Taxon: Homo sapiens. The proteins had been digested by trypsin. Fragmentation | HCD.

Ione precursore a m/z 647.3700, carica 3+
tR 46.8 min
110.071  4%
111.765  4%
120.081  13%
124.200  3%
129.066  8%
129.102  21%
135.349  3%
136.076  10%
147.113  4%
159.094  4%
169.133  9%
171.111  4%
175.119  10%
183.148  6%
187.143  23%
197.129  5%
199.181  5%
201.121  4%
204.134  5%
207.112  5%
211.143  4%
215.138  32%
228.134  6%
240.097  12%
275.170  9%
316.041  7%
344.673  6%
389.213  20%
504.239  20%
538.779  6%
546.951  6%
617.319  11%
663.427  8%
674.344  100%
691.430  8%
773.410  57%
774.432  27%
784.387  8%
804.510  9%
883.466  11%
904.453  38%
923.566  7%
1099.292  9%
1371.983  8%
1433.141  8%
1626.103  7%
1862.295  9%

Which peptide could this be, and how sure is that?
EPVRKVTLLMVGLDNAGK
How sure: secure, 99%
Alternative assignments: none in contention

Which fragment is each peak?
{"147.113": "y1", "204.134": "y2", "275.170": "y3", "389.213": "y4", "504.239": "y5", "617.319": "y6", "674.344": "y7", "773.410": "y8", "904.453": "y9", "923.566": "b8", "129.102": "y1-H2O", "691.430": "b6-H2O", "129.066": "int AG", "169.133": "int PV-CO", "171.111": "int GL", "187.143": "int TL-CO", "197.129": "int PV", "201.121": "int VT", "215.138": "int TL"}